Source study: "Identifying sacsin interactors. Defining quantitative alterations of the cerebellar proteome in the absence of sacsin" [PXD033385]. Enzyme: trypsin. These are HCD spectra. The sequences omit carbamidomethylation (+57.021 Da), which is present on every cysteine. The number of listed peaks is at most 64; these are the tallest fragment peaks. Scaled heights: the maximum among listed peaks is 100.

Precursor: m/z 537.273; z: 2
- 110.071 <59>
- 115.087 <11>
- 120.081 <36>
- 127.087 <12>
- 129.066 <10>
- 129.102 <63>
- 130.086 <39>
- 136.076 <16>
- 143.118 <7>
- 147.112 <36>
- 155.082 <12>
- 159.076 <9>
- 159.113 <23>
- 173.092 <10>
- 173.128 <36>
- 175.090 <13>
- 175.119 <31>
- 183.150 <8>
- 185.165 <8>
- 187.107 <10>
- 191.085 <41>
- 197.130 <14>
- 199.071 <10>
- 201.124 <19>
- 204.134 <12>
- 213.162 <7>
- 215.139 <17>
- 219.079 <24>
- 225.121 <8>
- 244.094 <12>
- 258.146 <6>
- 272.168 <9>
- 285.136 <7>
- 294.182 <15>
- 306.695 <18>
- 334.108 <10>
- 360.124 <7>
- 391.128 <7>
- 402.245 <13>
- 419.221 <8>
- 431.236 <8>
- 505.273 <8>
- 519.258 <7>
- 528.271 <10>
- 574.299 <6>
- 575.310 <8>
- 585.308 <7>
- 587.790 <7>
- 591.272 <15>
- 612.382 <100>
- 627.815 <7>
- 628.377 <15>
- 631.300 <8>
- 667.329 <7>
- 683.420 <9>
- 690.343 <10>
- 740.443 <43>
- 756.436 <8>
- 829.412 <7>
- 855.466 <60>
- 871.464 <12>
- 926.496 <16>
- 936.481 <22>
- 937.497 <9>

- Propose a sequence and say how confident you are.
  M(+15.99)ADGAPLAGVR
Estimated probability: 99%

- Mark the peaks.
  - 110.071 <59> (?)
- 115.087 <11> (?)
- 120.081 <36> (?)
- 127.087 <12> (?)
- 129.066 <10> (?)
- 129.102 <63> (?)
- 130.086 <39> (?)
- 136.076 <16> (?)
- 143.118 <7> (?)
- 147.112 <36> (?)
- 155.082 <12> (b2-CH4SO)
- 159.076 <9> (?)
- 159.113 <23> (?)
- 173.092 <10> (?)
- 173.128 <36> (?)
- 175.090 <13> (?)
- 175.119 <31> (y1)
- 183.150 <8> (?)
- 185.165 <8> (?)
- 187.107 <10> (?)
- 191.085 <41> (a2)
- 197.130 <14> (?)
- 199.071 <10> (?)
- 201.124 <19> (?)
- 204.134 <12> (?)
- 213.162 <7> (?)
- 215.139 <17> (?)
- 219.079 <24> (b2)
- 225.121 <8> (?)
- 244.094 <12> (ADG internal)
- 258.146 <6> (?)
- 272.168 <9> (?)
- 285.136 <7> (?)
- 294.182 <15> (?)
- 306.695 <18> (y6 2+)
- 334.108 <10> (b3)
- 360.124 <7> (?)
- 391.128 <7> (b4)
- 402.245 <13> (y4)
- 419.221 <8> (?)
- 431.236 <8> (?)
- 505.273 <8> (p-CH4SO 2+)
- 519.258 <7> (?)
- 528.271 <10> (p-H2O 2+)
- 574.299 <6> (?)
- 575.310 <8> (?)
- 585.308 <7> (?)
- 587.790 <7> (?)
- 591.272 <15> (?)
- 612.382 <100> (y6)
- 627.815 <7> (?)
- 628.377 <15> (?)
- 631.300 <8> (?)
- 667.329 <7> (?)
- 683.420 <9> (y7)
- 690.343 <10> (?)
- 740.443 <43> (y8)
- 756.436 <8> (?)
- 829.412 <7> (?)
- 855.466 <60> (y9)
- 871.464 <12> (?)
- 926.496 <16> (y10)
- 936.481 <22> (?)
- 937.497 <9> (?)

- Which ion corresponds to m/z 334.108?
  m/z 334.108 is due to b3, that is, the first 3 residues (MAD), charge 1+.

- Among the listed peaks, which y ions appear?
  y1, y4, y6, y7, y8, y9 and y10.